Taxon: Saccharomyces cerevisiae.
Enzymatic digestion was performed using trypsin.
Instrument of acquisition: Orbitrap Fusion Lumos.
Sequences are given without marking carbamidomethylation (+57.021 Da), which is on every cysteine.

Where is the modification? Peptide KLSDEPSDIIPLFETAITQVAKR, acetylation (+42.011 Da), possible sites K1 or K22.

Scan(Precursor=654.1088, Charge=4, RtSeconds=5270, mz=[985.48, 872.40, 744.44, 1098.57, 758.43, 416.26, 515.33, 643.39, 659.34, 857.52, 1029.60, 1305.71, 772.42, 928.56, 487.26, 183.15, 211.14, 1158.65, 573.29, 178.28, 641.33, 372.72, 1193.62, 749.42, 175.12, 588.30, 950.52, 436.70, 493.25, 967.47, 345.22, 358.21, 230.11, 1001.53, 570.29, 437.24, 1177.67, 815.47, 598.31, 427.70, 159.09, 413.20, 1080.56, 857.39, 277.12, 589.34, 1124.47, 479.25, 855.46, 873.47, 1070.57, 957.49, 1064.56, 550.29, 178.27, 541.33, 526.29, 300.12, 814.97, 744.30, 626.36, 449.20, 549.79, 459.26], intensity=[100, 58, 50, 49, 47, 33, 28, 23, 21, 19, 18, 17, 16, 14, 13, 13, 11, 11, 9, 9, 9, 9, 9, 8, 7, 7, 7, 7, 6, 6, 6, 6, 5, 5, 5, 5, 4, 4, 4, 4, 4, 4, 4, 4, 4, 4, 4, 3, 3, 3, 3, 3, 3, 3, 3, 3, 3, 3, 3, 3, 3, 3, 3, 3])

The position is K22, as in KLSDEPSDIIPLFETAITQVAK(ac)R. When tested against y6 at 744.44, b8 at 872.40 and b9 at 985.48, the placement at K22 holds and the placement at K1 does not.

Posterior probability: 90%
Matched peaks: 175.12 y1 | 183.15 internal IP-CO | 211.14 internal IP | 230.11 internal TQ | 277.12 internal FE | 300.12 internal PSD | 345.22 y2 | 358.21 internal PLF | 372.72 y6++ | 413.20 internal PSDI | 416.26 y3 | 427.70 b8-H2O++ | 436.70 b8++ | 449.20 internal FETA | 487.26 internal PLFE | 493.25 b9++ | 515.33 y4 | 526.29 internal PSDII | 549.79 b10++ | 550.29 b10++ 13C | 573.29 b5 | 588.30 internal PLFET | 598.31 b11++ | 626.36 y5-NH3 | 643.39 y5 | 659.34 internal PLFETA | 744.44 y6 | 749.42 y13-H2O++ | 758.43 y13++ | 814.97 y14++ | 815.47 y14++ 13C | 857.52 y7 | 872.40 b8 | 928.56 y8 | 957.49 a9 | 967.47 b9-H2O | 985.48 b9 | 1029.60 y9 | 1070.57 a10 | 1080.56 b10-H2O | 1098.57 b10 | 1158.65 y10 | 1305.71 y11